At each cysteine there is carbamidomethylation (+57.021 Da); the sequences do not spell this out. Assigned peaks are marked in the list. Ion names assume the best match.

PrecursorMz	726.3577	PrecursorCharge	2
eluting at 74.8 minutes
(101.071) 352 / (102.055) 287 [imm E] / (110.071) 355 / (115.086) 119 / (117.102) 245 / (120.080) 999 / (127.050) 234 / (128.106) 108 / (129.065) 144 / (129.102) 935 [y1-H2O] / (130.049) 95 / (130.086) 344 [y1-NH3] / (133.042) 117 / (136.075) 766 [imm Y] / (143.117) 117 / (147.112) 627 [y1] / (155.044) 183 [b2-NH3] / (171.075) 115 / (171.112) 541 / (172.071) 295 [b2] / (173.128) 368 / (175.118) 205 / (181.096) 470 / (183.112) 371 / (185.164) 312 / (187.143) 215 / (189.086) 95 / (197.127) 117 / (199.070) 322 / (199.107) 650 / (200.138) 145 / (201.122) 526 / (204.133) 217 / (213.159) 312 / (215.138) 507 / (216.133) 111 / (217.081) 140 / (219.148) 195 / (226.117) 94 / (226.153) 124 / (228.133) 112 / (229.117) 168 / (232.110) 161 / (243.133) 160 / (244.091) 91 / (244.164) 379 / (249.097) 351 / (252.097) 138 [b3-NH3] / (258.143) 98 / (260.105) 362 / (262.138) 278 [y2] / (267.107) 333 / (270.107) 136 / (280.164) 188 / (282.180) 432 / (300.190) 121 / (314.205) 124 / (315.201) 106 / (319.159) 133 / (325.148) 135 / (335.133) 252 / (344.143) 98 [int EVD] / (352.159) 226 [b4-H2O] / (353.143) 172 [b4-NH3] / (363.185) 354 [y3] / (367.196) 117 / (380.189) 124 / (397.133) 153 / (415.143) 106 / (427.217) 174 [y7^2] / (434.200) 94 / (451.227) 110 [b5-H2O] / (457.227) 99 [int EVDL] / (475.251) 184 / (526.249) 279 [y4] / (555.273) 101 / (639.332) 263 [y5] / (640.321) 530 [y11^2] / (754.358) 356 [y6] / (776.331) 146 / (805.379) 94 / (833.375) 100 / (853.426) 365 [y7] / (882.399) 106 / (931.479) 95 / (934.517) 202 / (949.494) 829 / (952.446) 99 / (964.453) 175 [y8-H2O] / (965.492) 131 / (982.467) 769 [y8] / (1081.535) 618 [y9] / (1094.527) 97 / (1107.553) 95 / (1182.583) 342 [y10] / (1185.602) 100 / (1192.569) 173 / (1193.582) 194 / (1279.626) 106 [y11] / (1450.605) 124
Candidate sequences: {"GNPTVEVDLYTDK picked at isotope +1": "90%"}
Modified residues: none; Molecular formula: C63H99N15O24; Theoretical neutral mass: 1449.6987 Da; Matched intensity: 35%
Further peaks fit a co-eluting peptide: EHIQEIFSTYGK [z=2] - y2 204.133, b2 267.107, y3 367.196, b3 380.189, y5 555.273, y10 1185.602

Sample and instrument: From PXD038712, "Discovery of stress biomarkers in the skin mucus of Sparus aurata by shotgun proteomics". The sample originates from Sparus aurata. Sample details: material: skin mucus; treatment: hypoxia. The protease used was trypsin. The instrument in this experiment was Q Exactive.